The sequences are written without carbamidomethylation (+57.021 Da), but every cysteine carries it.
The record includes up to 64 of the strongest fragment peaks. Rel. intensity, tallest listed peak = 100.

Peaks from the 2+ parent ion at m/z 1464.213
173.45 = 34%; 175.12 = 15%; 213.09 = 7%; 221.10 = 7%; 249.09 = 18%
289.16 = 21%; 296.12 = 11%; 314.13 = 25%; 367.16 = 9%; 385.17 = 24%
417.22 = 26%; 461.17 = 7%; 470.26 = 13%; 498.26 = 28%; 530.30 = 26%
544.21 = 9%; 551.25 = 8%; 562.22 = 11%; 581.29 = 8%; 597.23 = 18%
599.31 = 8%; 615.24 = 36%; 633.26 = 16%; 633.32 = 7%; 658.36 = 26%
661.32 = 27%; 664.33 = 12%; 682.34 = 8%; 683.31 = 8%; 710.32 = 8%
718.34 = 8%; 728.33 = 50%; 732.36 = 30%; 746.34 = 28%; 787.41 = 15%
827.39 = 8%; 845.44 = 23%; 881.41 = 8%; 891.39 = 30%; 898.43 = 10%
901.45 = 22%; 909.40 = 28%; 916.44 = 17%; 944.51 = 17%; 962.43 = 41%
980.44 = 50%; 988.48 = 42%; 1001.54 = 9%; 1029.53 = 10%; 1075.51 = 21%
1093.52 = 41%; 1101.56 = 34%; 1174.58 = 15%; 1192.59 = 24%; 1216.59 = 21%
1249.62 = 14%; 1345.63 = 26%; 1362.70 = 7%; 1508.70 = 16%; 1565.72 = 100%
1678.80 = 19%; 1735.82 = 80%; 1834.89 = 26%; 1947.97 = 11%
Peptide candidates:
1. M[Oxidation]TPDTALYALVGIGYEDLSNEQLQNR: near certain, 99%
Mods: oxidation on M1; Chemical formula: C126H199N33O45S; Matched intensity: 83%; Cleavages seen: 23 of 25; Species: Sulfurospirillum multivorans; Measured neutral mass: 2926.411 Da; Stretches of unproven order: M1-T2, P3-D4
Ions assigned:
- 175.12: y1
- 213.09: internal PD
- 221.10: a2
- 249.09: b2
- 289.16: y2
- 296.12: internal TPD-H2O
- 314.13: internal TPD
- 385.17: internal PDTA
- 417.22: y3
- 461.17: b4
- 498.26: internal PDTAL
- 530.30: y4
- 544.21: b5-H2O
- 562.22: b5
- 615.24: b6-H2O
- 633.26: b6
- 658.36: y5
- 661.32: internal PDTALY
- 682.34: b7-CH4SO
- 718.34: a7
- 728.33: b7-H2O
- 746.34: b7
- 787.41: y6
- 881.41: a8
- 891.39: b8-H2O
- 901.45: y7
- 909.40: b8
- 916.44: b9-CH4SO
- 962.43: b9-H2O
- 980.44: b9
- 988.48: y8
- 1029.53: b10-CH4SO
- 1075.51: b10-H2O
- 1093.52: b10
- 1101.56: y9
- 1174.58: b11-H2O
- 1192.59: b11
- 1216.59: y10
- 1249.62: b12
- 1345.63: y11
- 1362.70: b13
- 1508.70: y12
- 1565.72: y13
- 1678.80: y14
- 1735.82: y15
- 1834.89: y16
- 1947.97: y17

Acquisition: Organisms in this study: Sulfurospirillum multivorans and Sulfurospirillum cavolei NBRC 109482. Recorded for this sample: material: cells; extract: crude extract, short SDS gel cleanup. The proteins were cleaved with trypsin. Run on Orbitrap Fusion, fragmented with HCD.